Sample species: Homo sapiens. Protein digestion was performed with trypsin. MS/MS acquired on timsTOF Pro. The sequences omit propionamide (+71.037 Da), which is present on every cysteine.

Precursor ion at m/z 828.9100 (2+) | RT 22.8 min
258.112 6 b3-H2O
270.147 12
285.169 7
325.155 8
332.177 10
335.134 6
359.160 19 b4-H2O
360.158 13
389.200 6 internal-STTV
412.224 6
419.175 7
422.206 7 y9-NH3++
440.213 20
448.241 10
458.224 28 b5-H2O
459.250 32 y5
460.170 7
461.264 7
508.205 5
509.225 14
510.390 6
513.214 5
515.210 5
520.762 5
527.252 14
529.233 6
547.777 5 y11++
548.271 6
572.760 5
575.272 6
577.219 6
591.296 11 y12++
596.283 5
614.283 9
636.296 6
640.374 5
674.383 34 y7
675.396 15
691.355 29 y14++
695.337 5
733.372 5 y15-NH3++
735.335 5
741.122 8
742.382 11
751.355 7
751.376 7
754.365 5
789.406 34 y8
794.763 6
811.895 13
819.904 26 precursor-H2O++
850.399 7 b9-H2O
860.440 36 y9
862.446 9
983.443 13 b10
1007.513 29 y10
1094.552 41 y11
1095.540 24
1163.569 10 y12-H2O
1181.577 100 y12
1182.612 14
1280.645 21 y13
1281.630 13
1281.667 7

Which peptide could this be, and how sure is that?
SSTTVSSFAN(deam)SKPGSAK
Probability correct: 99%
Other possibilities: none in contention

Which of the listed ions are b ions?
b10.

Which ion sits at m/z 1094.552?
The ion y11 gives the peak at m/z 1094.552; it corresponds to the last 11 residues (SFANSKPGSAK), charge 1+.